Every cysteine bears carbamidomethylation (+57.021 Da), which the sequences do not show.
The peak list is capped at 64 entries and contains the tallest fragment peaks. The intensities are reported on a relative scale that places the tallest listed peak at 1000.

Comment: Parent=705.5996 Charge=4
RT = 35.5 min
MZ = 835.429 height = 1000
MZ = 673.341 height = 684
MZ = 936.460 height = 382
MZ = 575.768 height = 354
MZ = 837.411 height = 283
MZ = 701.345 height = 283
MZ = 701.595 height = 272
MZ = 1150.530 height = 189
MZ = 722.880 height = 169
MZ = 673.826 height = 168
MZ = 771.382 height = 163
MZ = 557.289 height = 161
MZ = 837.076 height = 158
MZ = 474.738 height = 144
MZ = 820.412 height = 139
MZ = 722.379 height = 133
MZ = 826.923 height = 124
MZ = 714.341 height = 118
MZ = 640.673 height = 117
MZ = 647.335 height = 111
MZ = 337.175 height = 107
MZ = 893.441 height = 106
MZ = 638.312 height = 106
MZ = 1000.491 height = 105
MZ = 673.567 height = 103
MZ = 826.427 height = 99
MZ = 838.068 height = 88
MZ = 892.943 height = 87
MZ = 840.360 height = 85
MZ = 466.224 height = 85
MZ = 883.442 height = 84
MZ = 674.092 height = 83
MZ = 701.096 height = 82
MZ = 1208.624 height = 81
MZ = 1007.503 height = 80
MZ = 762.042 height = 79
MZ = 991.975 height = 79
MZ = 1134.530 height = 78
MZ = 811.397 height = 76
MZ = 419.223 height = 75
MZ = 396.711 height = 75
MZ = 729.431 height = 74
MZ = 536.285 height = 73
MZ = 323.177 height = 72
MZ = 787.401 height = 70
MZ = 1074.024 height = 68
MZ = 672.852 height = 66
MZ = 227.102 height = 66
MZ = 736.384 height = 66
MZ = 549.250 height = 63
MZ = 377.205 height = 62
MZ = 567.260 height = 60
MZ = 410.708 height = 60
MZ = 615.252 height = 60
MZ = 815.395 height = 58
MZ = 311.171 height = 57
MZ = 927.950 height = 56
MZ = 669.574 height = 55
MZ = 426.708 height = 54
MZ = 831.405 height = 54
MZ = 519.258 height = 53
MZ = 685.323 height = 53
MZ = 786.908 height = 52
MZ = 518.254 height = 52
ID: (pyro)-QAKPQHFQSDPEVASLPRRDGDTEK
Estimated confidence: confident
Elemental formula: C120H187N37O42; Mass error: +2.1 ppm; Species: Homo sapiens; Neutral mass: 2818.369 Da; Order not fixed by the main ion series: Q1-K3, P4-Q5, A14-R18, R19-D20, G21-D22, T23-K25
Fragment matches:
MZ = 835.429 height = 1000 id = y15++
MZ = 673.341 height = 684 id = b6
MZ = 936.460 height = 382 id = y17++
MZ = 575.768 height = 354 id = b10++
MZ = 837.411 height = 283 id = y22+++ iso1
MZ = 701.345 height = 283 id = prec-NH3++++
MZ = 701.595 height = 272 id = prec-NH3++++ iso1
MZ = 1150.530 height = 189 id = b10
MZ = 722.880 height = 169 id = y13++ iso1
MZ = 673.826 height = 168 id = unknown
MZ = 771.382 height = 163 id = unknown
MZ = 557.289 height = 161 id = y15+++
MZ = 837.076 height = 158 id = y22+++
MZ = 474.738 height = 144 id = b8++
MZ = 820.412 height = 139 id = b7
MZ = 722.379 height = 133 id = y13++
MZ = 826.923 height = 124 id = y15-NH3++
MZ = 714.341 height = 118 id = unknown
MZ = 640.673 height = 117 id = unknown
MZ = 647.335 height = 111 id = unknown
MZ = 337.175 height = 107 id = b6++
MZ = 893.441 height = 106 id = y16++ iso1
MZ = 638.312 height = 106 id = unknown
MZ = 1000.491 height = 105 id = b18++
MZ = 673.567 height = 103 id = unknown
MZ = 826.427 height = 99 id = y15-H2O++
MZ = 838.068 height = 88 id = unknown
MZ = 892.943 height = 87 id = y16++
MZ = 840.360 height = 85 id = unknown
MZ = 466.224 height = 85 id = b8-NH3++
MZ = 883.442 height = 84 id = unknown
MZ = 674.092 height = 83 id = unknown
MZ = 701.096 height = 82 id = prec-H2O++++
MZ = 1208.624 height = 81 id = unknown
MZ = 1007.503 height = 80 id = unknown
MZ = 762.042 height = 79 id = y20+++
MZ = 991.975 height = 79 id = unknown
MZ = 1134.530 height = 78 id = unknown
MZ = 811.397 height = 76 id = unknown
MZ = 419.223 height = 75 id = unknown
MZ = 396.711 height = 75 id = unknown
MZ = 729.431 height = 74 id = unknown
MZ = 536.285 height = 73 id = b5
MZ = 323.177 height = 72 id = unknown
MZ = 787.401 height = 70 id = unknown
MZ = 1074.024 height = 68 id = y19++
MZ = 672.852 height = 66 id = y12++
MZ = 227.102 height = 66 id = internal PE
MZ = 736.384 height = 66 id = unknown
MZ = 549.250 height = 63 id = y5
MZ = 377.205 height = 62 id = y3
MZ = 567.260 height = 60 id = b10-NH3++
MZ = 410.708 height = 60 id = b7++
MZ = 615.252 height = 60 id = unknown
MZ = 815.395 height = 58 id = unknown
MZ = 311.171 height = 57 id = b3
MZ = 927.950 height = 56 id = y17-NH3++
MZ = 669.574 height = 55 id = unknown
MZ = 426.708 height = 54 id = unknown
MZ = 831.405 height = 54 id = unknown
MZ = 519.258 height = 53 id = b5-NH3
MZ = 685.323 height = 53 id = unknown
MZ = 786.908 height = 52 id = y14++
MZ = 518.254 height = 52 id = b9++

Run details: This one is from Homo sapiens. Conditions of this sample: strain: U2OS; treatment: hydroxyurea; time: 24 h; extract: His10-SUMO-2 conjugate purification (denaturing). Cleavage enzyme: trypsin. Ion dissociation was performed by HCD.